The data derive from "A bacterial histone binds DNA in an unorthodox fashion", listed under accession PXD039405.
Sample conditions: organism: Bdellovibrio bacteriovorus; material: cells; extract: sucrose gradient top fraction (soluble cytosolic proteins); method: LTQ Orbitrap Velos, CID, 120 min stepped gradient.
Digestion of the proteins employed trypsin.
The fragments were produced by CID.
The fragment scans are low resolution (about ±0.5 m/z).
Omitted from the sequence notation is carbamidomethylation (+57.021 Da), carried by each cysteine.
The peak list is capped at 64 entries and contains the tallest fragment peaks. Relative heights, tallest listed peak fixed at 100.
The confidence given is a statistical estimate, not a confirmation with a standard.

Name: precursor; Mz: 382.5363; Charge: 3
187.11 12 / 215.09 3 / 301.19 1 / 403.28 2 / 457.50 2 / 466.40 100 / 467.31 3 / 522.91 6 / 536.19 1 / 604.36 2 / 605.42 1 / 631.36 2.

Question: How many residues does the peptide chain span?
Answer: 9 residues in total.

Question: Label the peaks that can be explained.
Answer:
mz,ion
403.28,y3
631.36,y5
466.40,y7²⁺
522.91,y8²⁺
215.09,b2
457.50,y7-H2O²⁺
187.11,a2

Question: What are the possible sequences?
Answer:
1. TIYHEVVER (prob. 0.99)

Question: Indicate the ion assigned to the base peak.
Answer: At m/z 466.40 the ion is y7²⁺, which denotes the last 7 residues (YHEVVER), charge 2+.